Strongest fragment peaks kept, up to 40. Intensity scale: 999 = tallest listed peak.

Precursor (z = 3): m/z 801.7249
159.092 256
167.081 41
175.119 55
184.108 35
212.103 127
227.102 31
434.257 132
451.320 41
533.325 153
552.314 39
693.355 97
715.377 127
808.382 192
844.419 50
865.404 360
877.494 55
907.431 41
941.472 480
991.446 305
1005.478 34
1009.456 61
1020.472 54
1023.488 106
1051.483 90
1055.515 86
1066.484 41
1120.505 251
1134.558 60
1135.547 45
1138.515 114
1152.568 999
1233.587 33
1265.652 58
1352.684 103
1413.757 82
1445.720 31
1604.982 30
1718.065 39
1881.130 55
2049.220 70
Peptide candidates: {"(+304.21)-EVC(+57.02)DGWSLPNPEYYTLR": "secure"}
PTMs: a TMTpro tag on the N-terminus and carbamidomethylation on C3
Monoisotopic mass: 2402.1537 Da
Cleavages seen: 14 of 16
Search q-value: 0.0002
Source protein: Engulfment and cell motility 2 (Elmo2, A0A8I6G6K9)
Protein positions: 50-66
Organism: Rattus norvegicus
Neutral mass: 2402.153 Da
Fragment ions:
175.12	y1
552.31	y4
715.38	y5
844.42	y6
941.47	y7
1055.52	y8
1152.57	y9
1265.65	y10
1352.68	y11
434.26	b1
533.33	b2
693.36	b3
808.38	b4
865.40	b5
1051.48	b6
1138.52	b7
1134.56	y9-18
1135.55	y9-17
1120.51	b7-18
1233.59	b8-18
1023.49	a6
184.11	internal PN-28
212.10	internal PN
227.10	internal PE
159.09	imm. W

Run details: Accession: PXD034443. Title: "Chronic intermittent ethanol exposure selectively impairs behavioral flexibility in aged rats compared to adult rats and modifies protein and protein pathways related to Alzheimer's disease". The analysed material came from Rattus norvegicus. The sample: material: hippocampus; time: aged (70 weeks old at start); tmt mix: ethanol gavage and water gavage rats; fraction: 21. Cleaved with trypsin. Measured on Q Exactive HF.